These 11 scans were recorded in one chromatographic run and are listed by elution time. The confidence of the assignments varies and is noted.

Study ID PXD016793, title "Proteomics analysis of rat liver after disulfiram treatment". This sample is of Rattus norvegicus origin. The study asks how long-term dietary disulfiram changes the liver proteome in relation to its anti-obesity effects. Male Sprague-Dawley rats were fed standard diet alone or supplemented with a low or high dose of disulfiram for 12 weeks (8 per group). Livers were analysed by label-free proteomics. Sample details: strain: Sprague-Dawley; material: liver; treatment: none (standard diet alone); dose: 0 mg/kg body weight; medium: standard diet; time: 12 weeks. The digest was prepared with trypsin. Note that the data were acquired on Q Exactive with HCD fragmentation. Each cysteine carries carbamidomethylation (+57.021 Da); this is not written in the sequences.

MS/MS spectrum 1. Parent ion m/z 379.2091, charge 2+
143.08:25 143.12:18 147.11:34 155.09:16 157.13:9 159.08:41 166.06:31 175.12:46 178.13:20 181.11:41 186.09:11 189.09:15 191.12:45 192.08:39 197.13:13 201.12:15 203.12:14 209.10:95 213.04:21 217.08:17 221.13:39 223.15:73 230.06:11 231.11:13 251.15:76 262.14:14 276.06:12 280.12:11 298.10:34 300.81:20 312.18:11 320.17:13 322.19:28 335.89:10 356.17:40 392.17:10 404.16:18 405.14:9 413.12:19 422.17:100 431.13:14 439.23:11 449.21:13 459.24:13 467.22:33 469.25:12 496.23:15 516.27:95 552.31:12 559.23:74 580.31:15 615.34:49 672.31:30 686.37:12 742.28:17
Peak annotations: no ion series assigned
Leading candidate: unknown

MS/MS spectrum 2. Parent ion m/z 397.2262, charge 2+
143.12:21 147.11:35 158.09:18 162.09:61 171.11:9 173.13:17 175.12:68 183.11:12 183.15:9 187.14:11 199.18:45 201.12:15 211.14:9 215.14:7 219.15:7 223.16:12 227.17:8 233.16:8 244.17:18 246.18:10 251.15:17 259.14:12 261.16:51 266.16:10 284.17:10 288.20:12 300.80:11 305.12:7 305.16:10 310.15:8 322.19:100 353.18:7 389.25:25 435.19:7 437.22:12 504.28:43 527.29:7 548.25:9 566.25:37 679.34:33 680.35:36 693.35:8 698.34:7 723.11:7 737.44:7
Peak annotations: no ion series assigned
Leading candidate: unidentified

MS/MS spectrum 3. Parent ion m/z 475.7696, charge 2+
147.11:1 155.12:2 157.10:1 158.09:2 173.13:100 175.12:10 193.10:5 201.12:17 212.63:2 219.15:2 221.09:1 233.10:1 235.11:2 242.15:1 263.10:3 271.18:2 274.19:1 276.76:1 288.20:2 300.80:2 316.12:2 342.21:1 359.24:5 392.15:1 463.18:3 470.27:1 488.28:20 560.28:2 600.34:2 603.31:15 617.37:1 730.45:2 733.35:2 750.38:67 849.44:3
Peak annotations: no ion series assigned
Leading candidate: no reliable match

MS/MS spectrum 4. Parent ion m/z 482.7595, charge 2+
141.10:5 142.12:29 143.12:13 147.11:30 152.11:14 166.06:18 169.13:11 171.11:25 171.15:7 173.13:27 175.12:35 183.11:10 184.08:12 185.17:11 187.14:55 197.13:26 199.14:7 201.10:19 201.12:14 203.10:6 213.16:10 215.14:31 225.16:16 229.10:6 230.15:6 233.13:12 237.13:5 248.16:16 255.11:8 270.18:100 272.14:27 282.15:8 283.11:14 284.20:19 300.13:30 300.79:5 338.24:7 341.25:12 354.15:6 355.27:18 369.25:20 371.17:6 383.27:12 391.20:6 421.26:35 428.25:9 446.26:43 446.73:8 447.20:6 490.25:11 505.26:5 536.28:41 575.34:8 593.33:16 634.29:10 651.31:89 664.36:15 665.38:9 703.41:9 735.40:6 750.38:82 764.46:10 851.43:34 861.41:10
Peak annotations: no ion series assigned
Leading candidate: unassigned

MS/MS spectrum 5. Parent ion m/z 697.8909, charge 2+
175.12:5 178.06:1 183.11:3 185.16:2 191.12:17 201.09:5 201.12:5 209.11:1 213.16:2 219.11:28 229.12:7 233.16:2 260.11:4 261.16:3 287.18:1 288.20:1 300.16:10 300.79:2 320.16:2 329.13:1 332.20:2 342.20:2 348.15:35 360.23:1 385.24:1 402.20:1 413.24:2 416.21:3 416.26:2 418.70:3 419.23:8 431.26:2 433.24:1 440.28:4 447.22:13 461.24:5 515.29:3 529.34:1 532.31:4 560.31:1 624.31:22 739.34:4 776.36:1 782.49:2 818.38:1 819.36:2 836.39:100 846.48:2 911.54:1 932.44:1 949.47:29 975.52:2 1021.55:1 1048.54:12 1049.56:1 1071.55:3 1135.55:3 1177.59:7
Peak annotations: no ion series assigned
Leading candidate: unassigned
Part of the spectrum fits: FAEVLPDGTYQR (2+, m/z 698.35): 175.12 [y1], 219.11 [b2], 348.15 [b3], 447.22 [b4], 560.31 [b5], 624.31 [y5], 739.34 [y6], 836.39 [y7], 949.47 [y8], 1048.54 [y9], 1177.59 [y10]

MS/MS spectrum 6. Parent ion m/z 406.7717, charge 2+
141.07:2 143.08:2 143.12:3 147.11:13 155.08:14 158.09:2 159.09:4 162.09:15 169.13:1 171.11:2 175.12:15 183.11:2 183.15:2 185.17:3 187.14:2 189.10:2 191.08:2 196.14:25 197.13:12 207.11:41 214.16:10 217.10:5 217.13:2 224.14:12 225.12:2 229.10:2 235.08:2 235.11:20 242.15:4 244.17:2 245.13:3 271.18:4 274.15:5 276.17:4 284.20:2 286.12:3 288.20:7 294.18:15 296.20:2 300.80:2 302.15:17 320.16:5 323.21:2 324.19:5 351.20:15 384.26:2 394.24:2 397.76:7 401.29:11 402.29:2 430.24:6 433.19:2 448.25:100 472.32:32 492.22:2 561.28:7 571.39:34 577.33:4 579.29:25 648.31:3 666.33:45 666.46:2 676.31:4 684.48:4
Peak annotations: 158.09 [y1-NH3], 175.12 [y1], 214.16 [a2], 224.14 [b2-H2O], 225.12 [b2-NH3], 242.15 [b2], 271.18 [y2-NH3], 284.20 [int(LVA)], 288.20 [y2], 323.21 [b3-H2O], 324.19 [b3-NH3], 384.26 [y3-NH3], 394.24 [b4-H2O], 397.76 [prec-H2O²⁺], 401.29 [y3], 472.32 [y4], 571.39 [y5], 684.48 [y6]
Leading candidate: QLVALLR (0.95)
Modifications: none | Chemical formula: C37H69N11O9
Another precursor seems to contribute: FSMPGFK (2+, m/z 407.20): 147.11 [y1], 235.11 [b2], 294.18 [y2], 351.20 [y3], 448.25 [y4], 579.29 [y5], 666.33 [y6]

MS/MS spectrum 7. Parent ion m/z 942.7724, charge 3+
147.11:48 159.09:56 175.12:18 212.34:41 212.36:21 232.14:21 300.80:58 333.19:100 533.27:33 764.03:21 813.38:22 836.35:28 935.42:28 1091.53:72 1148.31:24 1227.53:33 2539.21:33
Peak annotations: no ion series assigned
Leading candidate: unassigned

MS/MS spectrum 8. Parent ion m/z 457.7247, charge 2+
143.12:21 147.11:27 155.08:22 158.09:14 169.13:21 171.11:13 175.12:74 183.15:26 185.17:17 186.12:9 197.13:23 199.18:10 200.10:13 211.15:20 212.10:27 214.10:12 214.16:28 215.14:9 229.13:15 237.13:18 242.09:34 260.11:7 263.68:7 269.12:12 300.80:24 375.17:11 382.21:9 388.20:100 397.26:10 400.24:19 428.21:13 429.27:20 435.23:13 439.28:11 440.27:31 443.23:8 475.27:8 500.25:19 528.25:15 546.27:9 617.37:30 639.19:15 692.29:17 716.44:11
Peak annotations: no ion series assigned
Leading candidate: not identified

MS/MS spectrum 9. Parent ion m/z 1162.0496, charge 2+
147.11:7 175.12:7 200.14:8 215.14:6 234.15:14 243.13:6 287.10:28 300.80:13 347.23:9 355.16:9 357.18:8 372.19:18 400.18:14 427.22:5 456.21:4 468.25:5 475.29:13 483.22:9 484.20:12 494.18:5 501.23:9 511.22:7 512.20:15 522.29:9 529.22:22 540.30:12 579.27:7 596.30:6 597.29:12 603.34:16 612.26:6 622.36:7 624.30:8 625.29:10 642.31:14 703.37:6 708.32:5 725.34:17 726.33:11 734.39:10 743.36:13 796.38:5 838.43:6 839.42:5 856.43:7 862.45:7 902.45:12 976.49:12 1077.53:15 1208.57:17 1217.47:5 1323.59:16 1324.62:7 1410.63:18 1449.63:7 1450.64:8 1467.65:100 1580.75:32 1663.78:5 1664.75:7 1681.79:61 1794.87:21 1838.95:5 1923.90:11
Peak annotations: no ion series assigned
Leading candidate: no confident match

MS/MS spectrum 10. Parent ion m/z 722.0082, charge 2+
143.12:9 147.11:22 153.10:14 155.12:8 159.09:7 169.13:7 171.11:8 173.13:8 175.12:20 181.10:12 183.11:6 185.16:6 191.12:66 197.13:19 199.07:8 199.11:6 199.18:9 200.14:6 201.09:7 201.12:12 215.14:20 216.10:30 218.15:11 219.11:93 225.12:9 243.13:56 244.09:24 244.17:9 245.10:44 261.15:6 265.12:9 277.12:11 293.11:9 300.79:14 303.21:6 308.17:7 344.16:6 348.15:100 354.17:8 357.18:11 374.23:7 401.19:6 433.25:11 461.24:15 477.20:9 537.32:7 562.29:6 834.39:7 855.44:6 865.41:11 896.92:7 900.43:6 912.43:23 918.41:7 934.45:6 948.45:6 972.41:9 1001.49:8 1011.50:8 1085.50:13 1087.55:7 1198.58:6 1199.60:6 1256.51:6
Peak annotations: no ion series assigned
Leading candidate: unidentified

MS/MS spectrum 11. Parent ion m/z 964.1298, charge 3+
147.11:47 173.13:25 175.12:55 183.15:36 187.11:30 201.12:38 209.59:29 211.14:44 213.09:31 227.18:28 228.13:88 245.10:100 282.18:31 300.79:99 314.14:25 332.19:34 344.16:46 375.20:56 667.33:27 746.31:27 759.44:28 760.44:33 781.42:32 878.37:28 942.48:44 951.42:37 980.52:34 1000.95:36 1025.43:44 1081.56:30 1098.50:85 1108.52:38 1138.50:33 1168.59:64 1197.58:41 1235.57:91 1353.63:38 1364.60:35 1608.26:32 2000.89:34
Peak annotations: no ion series assigned
Leading candidate: no confident match